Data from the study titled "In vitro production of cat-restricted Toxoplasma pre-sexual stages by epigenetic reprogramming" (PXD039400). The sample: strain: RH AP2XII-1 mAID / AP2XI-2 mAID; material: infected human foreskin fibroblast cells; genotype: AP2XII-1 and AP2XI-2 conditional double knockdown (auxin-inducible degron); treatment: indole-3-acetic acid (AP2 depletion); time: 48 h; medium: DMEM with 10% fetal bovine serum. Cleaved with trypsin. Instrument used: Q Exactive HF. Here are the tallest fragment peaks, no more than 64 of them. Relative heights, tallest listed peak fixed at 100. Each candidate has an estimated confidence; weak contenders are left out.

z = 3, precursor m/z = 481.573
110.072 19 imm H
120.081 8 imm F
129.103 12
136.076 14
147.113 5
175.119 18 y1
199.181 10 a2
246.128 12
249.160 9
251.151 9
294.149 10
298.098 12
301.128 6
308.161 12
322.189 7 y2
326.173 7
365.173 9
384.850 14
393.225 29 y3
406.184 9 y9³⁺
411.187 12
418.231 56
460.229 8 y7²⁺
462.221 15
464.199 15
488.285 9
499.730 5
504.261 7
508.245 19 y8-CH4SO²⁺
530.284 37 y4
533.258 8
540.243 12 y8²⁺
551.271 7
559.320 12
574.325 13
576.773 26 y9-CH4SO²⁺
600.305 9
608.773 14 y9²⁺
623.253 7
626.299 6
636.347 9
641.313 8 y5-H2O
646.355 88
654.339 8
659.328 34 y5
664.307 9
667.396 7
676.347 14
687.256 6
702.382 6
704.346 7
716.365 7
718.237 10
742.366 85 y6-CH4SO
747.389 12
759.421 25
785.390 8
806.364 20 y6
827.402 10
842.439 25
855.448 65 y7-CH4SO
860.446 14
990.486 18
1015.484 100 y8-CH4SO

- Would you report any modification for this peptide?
  Yes, it bears carbamidomethylation on C4 and oxidation on M6.

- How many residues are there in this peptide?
  11 residues long.

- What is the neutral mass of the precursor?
  1441.697 Da, which is the difference m/z − 1.00728 multiplied by 3.

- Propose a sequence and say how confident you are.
  ILHC[Carbamidomethyl]IM[Oxidation]EHAFR (high)